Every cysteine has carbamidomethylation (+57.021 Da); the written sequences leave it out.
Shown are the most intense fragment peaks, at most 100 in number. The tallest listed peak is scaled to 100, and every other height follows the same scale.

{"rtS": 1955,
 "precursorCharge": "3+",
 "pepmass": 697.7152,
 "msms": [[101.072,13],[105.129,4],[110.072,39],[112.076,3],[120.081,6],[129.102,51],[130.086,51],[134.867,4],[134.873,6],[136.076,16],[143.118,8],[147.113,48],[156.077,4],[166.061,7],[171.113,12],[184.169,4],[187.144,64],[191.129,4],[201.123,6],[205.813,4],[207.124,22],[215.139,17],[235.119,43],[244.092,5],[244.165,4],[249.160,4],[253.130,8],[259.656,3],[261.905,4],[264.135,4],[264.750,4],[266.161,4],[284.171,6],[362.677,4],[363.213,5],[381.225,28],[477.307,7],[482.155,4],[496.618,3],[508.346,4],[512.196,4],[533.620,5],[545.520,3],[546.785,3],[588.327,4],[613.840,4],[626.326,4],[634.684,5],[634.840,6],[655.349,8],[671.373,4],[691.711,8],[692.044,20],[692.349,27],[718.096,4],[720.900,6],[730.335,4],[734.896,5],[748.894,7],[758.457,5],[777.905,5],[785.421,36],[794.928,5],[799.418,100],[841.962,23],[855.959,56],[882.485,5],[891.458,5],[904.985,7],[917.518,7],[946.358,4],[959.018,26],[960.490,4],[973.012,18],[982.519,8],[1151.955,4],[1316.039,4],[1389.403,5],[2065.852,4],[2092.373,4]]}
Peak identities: 147.113 is y1 | 284.171 is y2 | 381.225 is y3 | 215.139 is b2 | 613.840 is b10 2+ | 734.896 is b12 2+ | 799.418 is b13 2+ | 855.959 is b14 2+ | 973.012 is b16 2+ | 129.102 is y1-H2O | 130.086 is y1-NH3 | 266.161 is y2-H2O | 363.213 is y3-H2O | 187.144 is a2 | 691.711 is parent-H2O 3+ | 692.044 is parent-NH3 3+ | 207.124 is int(PH-CO) | 235.119 is int(PH) | 244.092 is int(DQ) | 101.072 is imm(Q) | 110.072 is imm(H)
Sequence: TLDQIRTIERNQEIPHK
Estimated probability: 0.90
Formula: C89H151N29O29
Monoisotopic mass: 2090.1232 Da
Intensity explained: 61%
Species: Mus musculus
Neutral mass: 2090.124 Da

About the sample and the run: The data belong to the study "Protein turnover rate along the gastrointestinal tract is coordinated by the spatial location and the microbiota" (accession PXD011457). The sample under study is from Mus musculus. Sample conditions: treatment: germ-free. enzyme=trypsin. The fragmentation method was HCD.